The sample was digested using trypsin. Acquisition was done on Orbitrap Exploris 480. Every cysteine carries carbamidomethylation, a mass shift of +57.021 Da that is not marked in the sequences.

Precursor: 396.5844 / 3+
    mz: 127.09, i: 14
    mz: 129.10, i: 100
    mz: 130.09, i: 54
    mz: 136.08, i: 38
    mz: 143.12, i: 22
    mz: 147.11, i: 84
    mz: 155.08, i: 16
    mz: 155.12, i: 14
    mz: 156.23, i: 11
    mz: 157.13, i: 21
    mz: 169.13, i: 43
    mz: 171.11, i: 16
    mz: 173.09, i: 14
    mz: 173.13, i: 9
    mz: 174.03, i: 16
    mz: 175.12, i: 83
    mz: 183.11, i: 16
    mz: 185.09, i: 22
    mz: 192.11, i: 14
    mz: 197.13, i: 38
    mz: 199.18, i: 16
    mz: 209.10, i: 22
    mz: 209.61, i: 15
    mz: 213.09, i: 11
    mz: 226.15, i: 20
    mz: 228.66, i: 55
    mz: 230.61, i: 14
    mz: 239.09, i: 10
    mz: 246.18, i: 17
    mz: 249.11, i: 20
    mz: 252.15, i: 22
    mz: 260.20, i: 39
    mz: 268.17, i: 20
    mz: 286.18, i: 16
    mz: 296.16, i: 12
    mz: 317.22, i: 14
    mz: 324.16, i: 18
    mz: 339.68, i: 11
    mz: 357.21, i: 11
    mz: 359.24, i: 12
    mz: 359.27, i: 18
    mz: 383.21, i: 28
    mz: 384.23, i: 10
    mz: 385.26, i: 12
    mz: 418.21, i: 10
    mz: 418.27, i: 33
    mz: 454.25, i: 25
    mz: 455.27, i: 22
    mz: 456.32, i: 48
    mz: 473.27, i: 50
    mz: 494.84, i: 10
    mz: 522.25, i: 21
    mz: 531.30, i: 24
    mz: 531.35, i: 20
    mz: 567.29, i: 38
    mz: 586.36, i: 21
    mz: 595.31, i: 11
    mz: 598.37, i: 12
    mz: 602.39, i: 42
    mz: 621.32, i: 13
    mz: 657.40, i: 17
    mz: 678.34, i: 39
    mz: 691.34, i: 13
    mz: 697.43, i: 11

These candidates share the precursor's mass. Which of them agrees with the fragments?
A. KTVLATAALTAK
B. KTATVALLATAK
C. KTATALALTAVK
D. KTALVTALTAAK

Candidate C: KTATALALTAVK. Tally of matched b and y ions: 1 for A, 1 for B, 9 for C and 1 for D.

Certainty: 0.99
Labelled peaks:
| m/z | ion |
|---|---|
| 147.11 | y1 |
| 246.18 | y2 |
| 317.22 | y3 |
| 418.27 | y4 |
| 531.35 | y5 |
| 602.39 | y6 |
| 473.27 | b5 |
| 586.36 | b6 |
| 657.40 | b7 |
| 129.10 | y1-H2O |
| 130.09 | y1-NH3 |
| 384.23 | b4-H2O |
| 455.27 | b5-H2O |
| 268.17 | int. TAL-H2O |
| 286.18 | int. TAL |
| 357.21 | int. ATAL |